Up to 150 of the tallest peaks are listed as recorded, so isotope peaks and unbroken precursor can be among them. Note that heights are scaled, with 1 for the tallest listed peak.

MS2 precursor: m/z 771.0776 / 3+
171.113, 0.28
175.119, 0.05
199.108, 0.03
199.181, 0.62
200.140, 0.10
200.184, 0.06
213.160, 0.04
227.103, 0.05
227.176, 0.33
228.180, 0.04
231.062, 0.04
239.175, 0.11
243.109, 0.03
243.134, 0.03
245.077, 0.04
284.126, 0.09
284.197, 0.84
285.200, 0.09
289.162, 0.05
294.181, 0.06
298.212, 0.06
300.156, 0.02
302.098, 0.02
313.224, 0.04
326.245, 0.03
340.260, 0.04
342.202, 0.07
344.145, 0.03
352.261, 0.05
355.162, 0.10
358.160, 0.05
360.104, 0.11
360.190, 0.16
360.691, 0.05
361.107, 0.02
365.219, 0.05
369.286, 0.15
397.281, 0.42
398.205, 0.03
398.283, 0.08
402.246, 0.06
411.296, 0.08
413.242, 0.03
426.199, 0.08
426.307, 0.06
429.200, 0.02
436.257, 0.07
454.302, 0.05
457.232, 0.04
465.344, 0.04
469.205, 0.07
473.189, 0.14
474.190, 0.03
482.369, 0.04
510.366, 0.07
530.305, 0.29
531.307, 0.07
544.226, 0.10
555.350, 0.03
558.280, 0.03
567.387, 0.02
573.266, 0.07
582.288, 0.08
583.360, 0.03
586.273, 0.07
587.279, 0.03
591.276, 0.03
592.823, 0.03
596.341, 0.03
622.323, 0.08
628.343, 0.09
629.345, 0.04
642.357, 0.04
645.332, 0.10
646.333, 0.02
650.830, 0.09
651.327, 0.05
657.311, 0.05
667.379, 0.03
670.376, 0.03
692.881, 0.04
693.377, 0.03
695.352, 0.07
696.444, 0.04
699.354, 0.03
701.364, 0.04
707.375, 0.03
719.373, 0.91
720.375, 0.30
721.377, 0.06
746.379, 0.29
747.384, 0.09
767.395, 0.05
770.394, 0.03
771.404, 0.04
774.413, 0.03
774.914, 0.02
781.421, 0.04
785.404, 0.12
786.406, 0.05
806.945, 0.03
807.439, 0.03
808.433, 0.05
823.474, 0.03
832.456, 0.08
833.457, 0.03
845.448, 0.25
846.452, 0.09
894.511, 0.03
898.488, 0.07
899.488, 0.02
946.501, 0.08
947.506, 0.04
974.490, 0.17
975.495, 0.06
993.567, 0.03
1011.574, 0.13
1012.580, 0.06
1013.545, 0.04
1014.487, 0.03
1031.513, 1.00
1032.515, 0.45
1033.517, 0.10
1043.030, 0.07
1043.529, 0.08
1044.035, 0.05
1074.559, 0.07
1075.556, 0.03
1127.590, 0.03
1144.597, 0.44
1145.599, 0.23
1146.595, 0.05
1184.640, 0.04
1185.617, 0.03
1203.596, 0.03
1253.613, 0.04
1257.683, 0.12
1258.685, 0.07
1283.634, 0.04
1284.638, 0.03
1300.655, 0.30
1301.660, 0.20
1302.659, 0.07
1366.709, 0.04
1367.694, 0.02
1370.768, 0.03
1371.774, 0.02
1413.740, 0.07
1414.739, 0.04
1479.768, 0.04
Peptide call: LLDDELAKLPEGANLPGEAAFK
Conf.: 0.99
Modified residues: none
Molecular formula: C104H167N25O34
Calculated mass: 2310.2107 Da
Intensity explained: 42%
From protein: Alanine--tRNA ligase (alaS, A1AZL6)
Protein positions: 369-390
Organism: Paracoccus denitrificans
Fragment matches:
- 294.18: y2+
- 365.22: y3+
- 436.26: y4+
- 622.32: y6+
- 719.37: y7+
- 360.19: y7++
- 832.46: y8+
- 946.50: y9+
- 1074.56: y11+
- 1203.60: y12+
- 1300.66: y13+
- 650.83: y13++
- 1413.74: y14+
- 707.38: y14++
- 806.95: y16++
- 1043.03: y20++
- 227.18: b2+
- 342.20: b3+
- 457.23: b4+
- 586.27: b5+
- 699.35: b6+
- 898.49: b8+
- 1011.57: b9+
- 1479.77: b14+
- 701.36: y7-H2O+
- 1283.63: y13-NH3+
- 993.57: b9-H2O+
- 199.18: a2+
- 558.28: a5+
- 243.11: int. GAN
- 284.13: int. PEG
- 313.22: int. LAK
- 344.15: int. LDD
- 355.16: int. PEGA
- 358.16: int. DEL
- 360.10: int. DDE
- 426.20: int. PGEAA
- 426.31: int. LAKL
- 429.20: int. DELA
- 469.21: int. PEGAN
- 473.19: int. LDDE
- 573.27: int. PGEAAF
- 582.29: int. PEGANL
- 200.18: a2+ isotope
- 228.18: b2+ isotope
- 360.69: y7++ isotope
- 361.11: int. DDE isotope
- 474.19: int. LDDE isotope
- 587.28: b5+ isotope
- 651.33: y13++ isotope
- 720.38: y7+ isotope
- 721.38: y7+ 2nd isotope
- 807.44: y16++ isotope
- 833.46: y8+ isotope
- 899.49: b8+ isotope
- 947.51: y9+ isotope
- 1012.58: b9+ isotope
- 1043.53: y20++ isotope
- 1044.04: y20++ 2nd isotope
- 1075.56: y11+ isotope
- 1284.64: y13-NH3+ isotope
- 1301.66: y13+ isotope
- 1302.66: y13+ 2nd isotope
- 1414.74: y14+ isotope

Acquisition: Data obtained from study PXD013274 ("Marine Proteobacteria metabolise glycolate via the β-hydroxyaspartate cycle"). Sampled organism(s): Paracoccus denitrificans PD1222. The sample: strain: PD1222; material: cells; time: mid-exponential phase; extract: SDS lysate, tryptic peptides (SP3). Proteins were subjected to digestion with trypsin. Instrument used: Q Exactive.